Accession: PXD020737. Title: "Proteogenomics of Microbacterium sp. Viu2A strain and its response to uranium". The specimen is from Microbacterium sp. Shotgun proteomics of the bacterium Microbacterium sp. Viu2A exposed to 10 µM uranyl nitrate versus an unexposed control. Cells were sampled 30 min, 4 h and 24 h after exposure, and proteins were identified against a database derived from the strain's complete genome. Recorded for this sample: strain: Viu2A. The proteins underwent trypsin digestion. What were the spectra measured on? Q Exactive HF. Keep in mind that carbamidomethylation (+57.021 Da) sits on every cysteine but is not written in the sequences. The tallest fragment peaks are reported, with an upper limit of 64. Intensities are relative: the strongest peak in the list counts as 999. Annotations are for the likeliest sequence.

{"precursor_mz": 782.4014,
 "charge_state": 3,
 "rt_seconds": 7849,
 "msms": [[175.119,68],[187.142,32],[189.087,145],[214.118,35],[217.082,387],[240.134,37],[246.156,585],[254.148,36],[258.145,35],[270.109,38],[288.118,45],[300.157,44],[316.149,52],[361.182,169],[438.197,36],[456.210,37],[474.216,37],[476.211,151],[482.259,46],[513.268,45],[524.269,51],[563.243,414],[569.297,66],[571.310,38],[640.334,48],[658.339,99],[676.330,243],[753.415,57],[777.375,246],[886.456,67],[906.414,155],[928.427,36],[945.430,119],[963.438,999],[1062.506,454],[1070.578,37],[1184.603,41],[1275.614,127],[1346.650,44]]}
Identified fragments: y1 +R = 175.119, y2 +A = 246.156, y3 +D = 361.182, y4 +D = 476.211, y5 +S = 563.243, y6 +L = 676.330, y7 +T = 777.375, y8 +E = 906.414, y9 +G = 963.438, y10 +V = 1062.506, y13 +GGV = 1275.614, y14 +A = 1346.650, b2 +SE = 217.082, b3 +V = 316.149, b5 +GT = 474.216, b7 +LA = 658.339, b9 +ID = 886.456, b11 +LA = 1070.578, b13 +GG = 1184.603, y9-H2O = 945.430, b5-H2O = 456.210, b6-H2O = 569.297, b7-H2O = 640.334, b8-H2O = 753.415, a2 = 189.087, GGV internal = 214.118, VGT-H2O internal = 240.134, VGT internal = 258.145, GET-H2O internal = 270.109, GET internal = 288.118, AID internal = 300.157
Candidate: SEVGTLAIDLAGGVVGETLSDDAR (prob. 0.99)
Molecular formula: C98H165N27O39 | Calculated monoisotopic mass: 2344.1758 Da | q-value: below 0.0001 | Neutral mass: 2344.182 Da | Order taken from the database: S1-E2, G4-T5, L6-A7, I8-D9